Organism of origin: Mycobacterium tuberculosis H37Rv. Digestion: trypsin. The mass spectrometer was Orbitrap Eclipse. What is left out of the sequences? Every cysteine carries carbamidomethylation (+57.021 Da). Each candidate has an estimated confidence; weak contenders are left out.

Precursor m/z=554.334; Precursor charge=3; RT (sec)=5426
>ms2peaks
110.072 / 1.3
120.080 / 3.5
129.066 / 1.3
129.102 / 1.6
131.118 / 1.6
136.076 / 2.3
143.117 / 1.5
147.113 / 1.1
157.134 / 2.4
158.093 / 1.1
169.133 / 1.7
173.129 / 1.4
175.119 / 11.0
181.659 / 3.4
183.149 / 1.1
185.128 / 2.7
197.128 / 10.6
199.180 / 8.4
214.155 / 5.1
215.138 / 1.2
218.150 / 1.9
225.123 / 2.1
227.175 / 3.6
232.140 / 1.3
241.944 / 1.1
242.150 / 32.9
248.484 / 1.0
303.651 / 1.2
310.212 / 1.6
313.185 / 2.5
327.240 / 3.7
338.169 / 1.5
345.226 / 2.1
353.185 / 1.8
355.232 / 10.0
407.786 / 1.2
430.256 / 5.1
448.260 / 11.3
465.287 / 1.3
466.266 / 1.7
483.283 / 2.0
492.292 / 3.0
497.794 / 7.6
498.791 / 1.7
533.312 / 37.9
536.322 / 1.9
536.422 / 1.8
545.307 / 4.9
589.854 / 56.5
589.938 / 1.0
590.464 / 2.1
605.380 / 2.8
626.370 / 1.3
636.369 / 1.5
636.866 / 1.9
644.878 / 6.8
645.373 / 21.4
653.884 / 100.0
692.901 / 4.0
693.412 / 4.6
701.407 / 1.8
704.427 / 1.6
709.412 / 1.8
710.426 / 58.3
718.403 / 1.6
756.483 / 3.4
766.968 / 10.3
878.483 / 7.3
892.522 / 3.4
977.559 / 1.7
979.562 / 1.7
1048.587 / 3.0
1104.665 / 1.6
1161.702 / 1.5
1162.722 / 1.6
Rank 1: GALLQIAVGERPPLAR
Confidence: high, 99%
Chemical formula: C74H129N23O20
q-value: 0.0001
Species: Mycobacterium tuberculosis
Precursor neutral mass: 1659.980 Da
Peaks accounted for:
y1	175.12
y8(2+)	448.26
y9(2+)	497.79
y10(2+)	533.31
y11(2+)	589.85
y12(2+)	653.88
y13(2+)	710.43
y14(2+)	766.97
b2	129.07
b3	242.15
b4	355.23
y1-NH3	158.09
y5-NH3	536.32
y8-NH3	878.48
y9-NH3	977.56
y10-NH3	1048.59
y12-H2O(2+)	644.88
y12-NH3(2+)	645.37
b5-H2O	465.29
b5-NH3	466.27
a3	214.16
a4	327.24
int. AL-CO	157.13
int. AL	185.13
int. LL-CO	199.18
int. LL	227.18
int. QIA	313.19